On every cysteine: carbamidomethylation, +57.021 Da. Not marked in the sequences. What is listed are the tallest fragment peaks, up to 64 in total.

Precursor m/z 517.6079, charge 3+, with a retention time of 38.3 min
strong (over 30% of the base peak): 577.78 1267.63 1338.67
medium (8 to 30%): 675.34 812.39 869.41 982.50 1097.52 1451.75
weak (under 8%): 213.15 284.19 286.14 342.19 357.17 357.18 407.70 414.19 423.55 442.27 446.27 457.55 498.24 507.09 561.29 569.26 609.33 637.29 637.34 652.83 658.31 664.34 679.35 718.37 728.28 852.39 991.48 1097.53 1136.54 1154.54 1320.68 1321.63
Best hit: VLAIGDIGHNDSIAR, secure, 99%
Chemical formula: C66H111N21O22
Calculated monoisotopic mass: 1549.8213 Da
Precursor error: -12.5 ppm
Observed mass: 1549.802 Da
Peptide ends: one end was not made by the enzyme
Order taken from the database: S12-R15
Labelled peaks:
- 446.27: y4
- 561.29: y5 +D
- 675.34: y6 +N
- 812.39: y7 +H
- 869.41: y8 +G
- 982.50: y9 +I
- 1097.53: y10 +D
- 1154.54: y11 +G
- 577.78: y11++
- 1267.63: y12 +I
- 1338.67: y13 +A
- 1451.75: y14 +L
- 213.15: b2 +VL
- 284.19: b3 +A
- 658.31: y6-NH3
- 852.39: y8-NH3
- 1136.54: y11-H2O
- 569.26: y11-NH3++
- 1320.68: y13-H2O
- 1321.63: y13-NH3
- 286.14: int IGD
- 357.17: int AIGD

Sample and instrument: Proteolytic enzyme: trypsin.